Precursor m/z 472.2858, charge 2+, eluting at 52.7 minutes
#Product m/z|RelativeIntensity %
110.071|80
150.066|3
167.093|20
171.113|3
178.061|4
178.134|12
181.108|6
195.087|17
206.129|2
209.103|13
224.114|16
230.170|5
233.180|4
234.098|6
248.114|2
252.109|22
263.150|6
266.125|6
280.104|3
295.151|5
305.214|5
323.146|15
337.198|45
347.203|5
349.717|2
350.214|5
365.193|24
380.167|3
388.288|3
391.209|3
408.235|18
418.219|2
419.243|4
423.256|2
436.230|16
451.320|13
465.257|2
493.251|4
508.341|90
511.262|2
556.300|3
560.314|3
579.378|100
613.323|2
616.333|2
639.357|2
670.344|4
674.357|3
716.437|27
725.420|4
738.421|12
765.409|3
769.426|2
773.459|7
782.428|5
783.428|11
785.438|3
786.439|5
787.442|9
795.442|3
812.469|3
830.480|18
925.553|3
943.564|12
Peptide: HAGGLGK(+304.21)
Match confidence: 0.95
Chemical formula: C35[13C]7H71N11[15N]2O11 | Error: -0.1 ppm | Explained intensity: 39% | Bond coverage: 5 of 6 | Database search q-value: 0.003 | Protein: Epithelial discoidin domain-containing receptor 1 (Ddr1, Q63474) | Organism: Rattus norvegicus | Observed mass: 942.557 Da | Order not fixed by the main ion series: H1-A2
Fragment matches:
mz,ion
508.341,y2
110.071,imm H
408.235,a5
436.230,b5
323.146,b4
451.320,y1
209.103,b2
943.564,parent
181.108,a2
266.125,b3
295.151,a4
305.214,cleaved tag
493.251,b6
465.257,a6
418.219,b5-H2O
248.114,b3-H2O

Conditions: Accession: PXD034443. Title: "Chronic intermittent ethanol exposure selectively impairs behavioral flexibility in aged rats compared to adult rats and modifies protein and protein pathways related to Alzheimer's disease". Material from Rattus norvegicus was analysed. Recorded for this sample: material: hippocampus; time: aged (70 weeks old at start); tmt mix: ethanol gavage and water gavage rats; fraction: 15. Enzymatic digestion was performed using trypsin. Run on Q Exactive HF.